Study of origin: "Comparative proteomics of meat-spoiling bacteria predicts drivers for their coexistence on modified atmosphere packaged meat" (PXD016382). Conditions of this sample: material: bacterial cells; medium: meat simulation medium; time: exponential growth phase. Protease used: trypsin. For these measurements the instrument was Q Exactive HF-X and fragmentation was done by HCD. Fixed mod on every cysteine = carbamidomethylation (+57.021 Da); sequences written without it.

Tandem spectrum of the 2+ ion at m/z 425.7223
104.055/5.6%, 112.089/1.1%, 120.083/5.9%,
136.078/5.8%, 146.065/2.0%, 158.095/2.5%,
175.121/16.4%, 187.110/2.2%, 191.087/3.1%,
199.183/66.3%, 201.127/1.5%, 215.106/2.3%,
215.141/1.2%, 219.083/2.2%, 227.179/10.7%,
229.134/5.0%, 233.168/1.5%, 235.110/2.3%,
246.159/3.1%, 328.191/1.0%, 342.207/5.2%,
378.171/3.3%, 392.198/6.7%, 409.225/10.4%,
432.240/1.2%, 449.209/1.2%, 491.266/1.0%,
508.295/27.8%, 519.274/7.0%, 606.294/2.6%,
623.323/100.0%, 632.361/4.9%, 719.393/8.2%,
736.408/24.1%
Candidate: MSISWAR
Confidence: firm
Runners-up: none
Modifications: none
Chemical formula: C37H59N11O10S
Precursor error: +15.7 ppm
Matched intensity: 17%
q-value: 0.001
Neutral mass: 849.430 Da
Stretches of unproven order: none
Annotation:
  104.055 Imm-M
  112.089 Imm-R-NH3
  158.095 y1-NH3
  175.121 y1
  191.087 a2
  219.083 b2
  229.134 y2-NH3
  246.159 y2
  432.240 y3
  519.274 y4
  632.361 y5
  719.393 y6